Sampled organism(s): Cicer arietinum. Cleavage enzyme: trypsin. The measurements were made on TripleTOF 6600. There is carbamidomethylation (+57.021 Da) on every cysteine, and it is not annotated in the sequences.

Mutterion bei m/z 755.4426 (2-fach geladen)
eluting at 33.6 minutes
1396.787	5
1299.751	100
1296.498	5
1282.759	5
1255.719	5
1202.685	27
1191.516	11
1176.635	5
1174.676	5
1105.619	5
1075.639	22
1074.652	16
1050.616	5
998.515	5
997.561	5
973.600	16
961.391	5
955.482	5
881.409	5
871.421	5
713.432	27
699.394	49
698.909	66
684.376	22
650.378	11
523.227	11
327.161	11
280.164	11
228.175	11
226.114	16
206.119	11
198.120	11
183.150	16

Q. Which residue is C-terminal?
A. R (arginine).

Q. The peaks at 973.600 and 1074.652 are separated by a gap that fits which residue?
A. Between the peaks lies a gap of 101.052, matching threonine (T), for which the residue mass is 101.048.

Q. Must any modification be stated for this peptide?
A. No, none to report.

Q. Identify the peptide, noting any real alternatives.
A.
1) LPPQTFIPLQSIR 99%

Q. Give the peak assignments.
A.
183.150	a2
650.378	y11^2
684.376	b6
698.909	y12^2
713.432	y6
973.600	y8
1074.652	y9
1202.685	y10
1299.751	y11
1396.787	y12

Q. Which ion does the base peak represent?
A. The identity of the m/z 1299.751 peak is y11: the last 11 residues (PQTFIPLQSIR), charge 1+.

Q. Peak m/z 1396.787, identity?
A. The ion observed at m/z 1396.787 is y12. It represents the last 12 residues (PPQTFIPLQSIR), charge 1+.

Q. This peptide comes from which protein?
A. Structural maintenance of chromosomes protein (LOC101500421, A0A3Q7YF45), residues 587 to 599.